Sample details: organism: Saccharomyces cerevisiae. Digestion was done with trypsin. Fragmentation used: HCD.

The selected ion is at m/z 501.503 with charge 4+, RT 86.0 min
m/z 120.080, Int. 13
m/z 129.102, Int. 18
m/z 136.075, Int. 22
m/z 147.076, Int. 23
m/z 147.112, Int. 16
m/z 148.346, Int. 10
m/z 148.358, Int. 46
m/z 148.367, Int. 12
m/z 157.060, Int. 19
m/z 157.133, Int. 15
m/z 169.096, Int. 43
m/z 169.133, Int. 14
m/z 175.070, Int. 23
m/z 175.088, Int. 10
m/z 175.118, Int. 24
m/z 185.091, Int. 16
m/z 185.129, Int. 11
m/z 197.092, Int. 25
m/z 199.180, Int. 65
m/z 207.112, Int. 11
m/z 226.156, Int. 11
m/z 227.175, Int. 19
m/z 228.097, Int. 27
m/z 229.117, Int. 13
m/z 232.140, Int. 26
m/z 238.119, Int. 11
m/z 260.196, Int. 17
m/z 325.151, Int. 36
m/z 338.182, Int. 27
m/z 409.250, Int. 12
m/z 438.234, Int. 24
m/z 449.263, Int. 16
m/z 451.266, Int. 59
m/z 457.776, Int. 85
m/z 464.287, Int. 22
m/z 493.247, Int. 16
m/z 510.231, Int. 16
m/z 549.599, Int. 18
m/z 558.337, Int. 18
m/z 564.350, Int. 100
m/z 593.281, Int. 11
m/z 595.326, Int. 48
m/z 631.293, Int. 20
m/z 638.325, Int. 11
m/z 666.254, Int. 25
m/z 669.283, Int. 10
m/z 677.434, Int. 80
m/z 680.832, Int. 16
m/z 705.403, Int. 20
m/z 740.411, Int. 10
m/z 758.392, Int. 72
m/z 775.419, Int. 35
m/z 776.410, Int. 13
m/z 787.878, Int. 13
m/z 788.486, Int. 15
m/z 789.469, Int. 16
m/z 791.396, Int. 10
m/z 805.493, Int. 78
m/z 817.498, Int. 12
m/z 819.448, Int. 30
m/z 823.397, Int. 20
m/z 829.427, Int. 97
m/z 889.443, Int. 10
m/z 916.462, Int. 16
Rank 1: LLMADVVHDEELKYN(deam)GR
Match probability: 85%
Runners-up: none
Order not fixed by the main ion series: D5-V6, H8-L12, Y14-N15
Fragment matches: imm Y = 136.075 | y1+ = 175.118 | a2+ = 199.180 | b2+ = 227.175 | y2+ = 232.140 | y4+ = 510.231 | y10++ = 631.293 | y5+ = 638.325 | y11++ = 680.832 | y13++ = 787.878 | y14++ = 823.397